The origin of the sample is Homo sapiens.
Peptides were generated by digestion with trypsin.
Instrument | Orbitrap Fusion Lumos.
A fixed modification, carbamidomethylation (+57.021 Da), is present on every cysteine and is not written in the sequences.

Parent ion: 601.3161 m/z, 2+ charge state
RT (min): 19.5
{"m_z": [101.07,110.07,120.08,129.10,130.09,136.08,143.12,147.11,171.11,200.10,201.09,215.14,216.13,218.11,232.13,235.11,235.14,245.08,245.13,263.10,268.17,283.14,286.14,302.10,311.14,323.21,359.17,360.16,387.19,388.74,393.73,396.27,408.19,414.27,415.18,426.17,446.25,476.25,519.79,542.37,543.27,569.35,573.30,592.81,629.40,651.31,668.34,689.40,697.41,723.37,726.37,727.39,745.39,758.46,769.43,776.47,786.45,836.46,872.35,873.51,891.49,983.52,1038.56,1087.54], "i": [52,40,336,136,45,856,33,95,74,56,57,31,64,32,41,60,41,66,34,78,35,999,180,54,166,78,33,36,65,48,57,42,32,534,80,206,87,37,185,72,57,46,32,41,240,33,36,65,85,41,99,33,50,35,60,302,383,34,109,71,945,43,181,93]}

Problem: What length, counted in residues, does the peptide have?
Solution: The peptide has 10 residues.

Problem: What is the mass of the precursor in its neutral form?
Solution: 1200.618 Da, found by subtracting 1.00728 from the m/z and multiplying the difference by 2.

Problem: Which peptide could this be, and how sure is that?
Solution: YFDFSKPGIK
Confidence: 0.99
Other possibilities: nothing close

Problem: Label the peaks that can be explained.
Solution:
mz,ion
147.11,y1
414.27,y4
542.37,y5
629.40,y6
776.47,y7
388.74,y7++
891.49,y8
446.25,y8++
1038.56,y9
519.79,y9++
311.14,b2
426.17,b3
129.10,y1-H2O
130.09,y1-NH3
758.46,y7-H2O
283.14,a2
592.81,precursor-NH3++
143.12,int. GI-CO
171.11,int. GI
216.13,int. SK
235.11,int. FS
263.10,int. FD
268.17,int. PGI
120.08,immonium F
136.08,immonium Y

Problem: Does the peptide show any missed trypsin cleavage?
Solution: There are none.

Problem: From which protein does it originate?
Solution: Spermatogenesis-associated protein 32 (SPATA32, Q96LK8), residues 321 to 330.

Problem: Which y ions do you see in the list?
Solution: y1, y4, y5, y6, y7, y8 and y9.